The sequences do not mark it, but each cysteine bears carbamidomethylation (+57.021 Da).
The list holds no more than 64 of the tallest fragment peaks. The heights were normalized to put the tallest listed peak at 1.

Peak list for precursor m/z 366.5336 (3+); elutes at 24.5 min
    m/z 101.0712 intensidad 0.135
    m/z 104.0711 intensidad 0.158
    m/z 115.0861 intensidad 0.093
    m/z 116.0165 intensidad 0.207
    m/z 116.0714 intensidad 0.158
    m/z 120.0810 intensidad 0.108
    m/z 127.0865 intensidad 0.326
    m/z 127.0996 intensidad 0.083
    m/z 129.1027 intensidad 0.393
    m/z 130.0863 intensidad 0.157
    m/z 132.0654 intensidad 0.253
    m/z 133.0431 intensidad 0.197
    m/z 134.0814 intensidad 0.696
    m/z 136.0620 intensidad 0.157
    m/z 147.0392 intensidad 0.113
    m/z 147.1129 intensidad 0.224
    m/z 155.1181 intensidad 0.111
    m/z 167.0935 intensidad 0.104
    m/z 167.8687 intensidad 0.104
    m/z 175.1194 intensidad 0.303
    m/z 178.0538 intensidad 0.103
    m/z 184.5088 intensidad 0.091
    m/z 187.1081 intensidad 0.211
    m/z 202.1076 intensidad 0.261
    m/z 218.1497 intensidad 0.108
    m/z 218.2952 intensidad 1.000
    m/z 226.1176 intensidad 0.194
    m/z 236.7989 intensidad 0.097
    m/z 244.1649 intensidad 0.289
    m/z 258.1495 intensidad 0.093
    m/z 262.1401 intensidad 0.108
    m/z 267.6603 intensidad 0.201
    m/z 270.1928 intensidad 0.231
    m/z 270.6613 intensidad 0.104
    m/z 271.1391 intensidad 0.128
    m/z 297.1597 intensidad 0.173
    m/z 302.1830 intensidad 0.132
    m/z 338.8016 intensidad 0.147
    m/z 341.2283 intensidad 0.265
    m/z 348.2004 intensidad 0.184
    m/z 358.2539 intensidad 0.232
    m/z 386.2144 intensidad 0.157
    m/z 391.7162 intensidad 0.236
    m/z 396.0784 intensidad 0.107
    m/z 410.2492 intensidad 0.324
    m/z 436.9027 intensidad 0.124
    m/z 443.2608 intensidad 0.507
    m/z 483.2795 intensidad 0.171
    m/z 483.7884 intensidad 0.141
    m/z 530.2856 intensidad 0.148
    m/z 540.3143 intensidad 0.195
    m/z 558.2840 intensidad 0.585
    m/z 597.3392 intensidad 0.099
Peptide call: RIACGPPQAK [confident]
Chemical formula: C46H80N16O13S
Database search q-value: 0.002
Source protein: Protein PRRC2C (PRRC2C, Q9Y520)
Position in protein: 220-229
Residues the ladder does not order: R1-I2, P7-Q8
Annotated peaks: 558.2840 b5 | 443.2608 y4 | 129.1027 y1-H2O | 127.0865 b2-NH3++ | 341.2283 b3 | 270.1928 b2 | 147.1129 y1 | 133.0431 immonium C(cam) | 540.3143 y5 | 130.0863 y1-NH3 | 530.2856 a5 | 101.0712 immonium Q | 218.1497 y2 | 270.6613 y5++ | 597.3392 y6

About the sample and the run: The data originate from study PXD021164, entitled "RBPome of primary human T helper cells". The biological material was derived from Homo sapiens. The study maps RNA-binding proteins (the RBPome) of primary T helper cells by UV crosslinking followed by oligo-dT RNA interactome capture and orthogonal organic phase separation. This human RNA interactome capture subset compares UV-crosslinked with non-crosslinked CD4+ T cell blasts cultured under TH0 conditions from separate donors, plus one induced regulatory T cell sample. Conditions of this sample: material: CD4+ T helper cells (TH0 culture); treatment: UV crosslinking; extract: oligo-dT RNA interactome capture eluate, RNase treated. The proteins had been digested by trypsin. Recorded with HCD fragmentation (instrument: Q Exactive HF).